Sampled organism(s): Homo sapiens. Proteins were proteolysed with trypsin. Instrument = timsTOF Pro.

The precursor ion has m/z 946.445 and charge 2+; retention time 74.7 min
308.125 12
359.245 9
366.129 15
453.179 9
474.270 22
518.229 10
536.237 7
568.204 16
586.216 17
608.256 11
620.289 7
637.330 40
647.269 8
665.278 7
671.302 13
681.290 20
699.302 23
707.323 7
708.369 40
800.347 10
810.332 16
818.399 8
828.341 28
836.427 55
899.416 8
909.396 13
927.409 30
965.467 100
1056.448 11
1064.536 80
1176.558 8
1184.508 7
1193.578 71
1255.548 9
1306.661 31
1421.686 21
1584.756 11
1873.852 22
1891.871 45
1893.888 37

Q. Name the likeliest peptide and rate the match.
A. GYSYDLEVEQAYDLAR
Confidence in the match: very high

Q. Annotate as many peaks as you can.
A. 359.245 -> y3 +LAR, 474.270 -> y4 +D, 637.330 -> y5 +Y, 708.369 -> y6 +A, 836.427 -> y7 +Q, 965.467 -> y8 +E, 1064.536 -> y9 +V, 1193.578 -> y10 +E, 1306.661 -> y11 +L, 1421.686 -> y12 +D, 1584.756 -> y13 +Y, 308.125 -> b3 +GYS, 586.216 -> b5 +YD, 699.302 -> b6 +L, 828.341 -> b7 +E, 927.409 -> b8 +V, 1056.448 -> b9 +E, 1184.508 -> b10 +Q, 1255.548 -> b11 +A, 1176.558 -> y10-NH3, 453.179 -> b4-H2O, 568.204 -> b5-H2O, 681.290 -> b6-H2O, 810.332 -> b7-H2O, 909.396 -> b8-H2O, 671.302 -> a6, 800.347 -> a7, 899.416 -> a8, 1891.871 -> precursor, 366.129 -> int SYD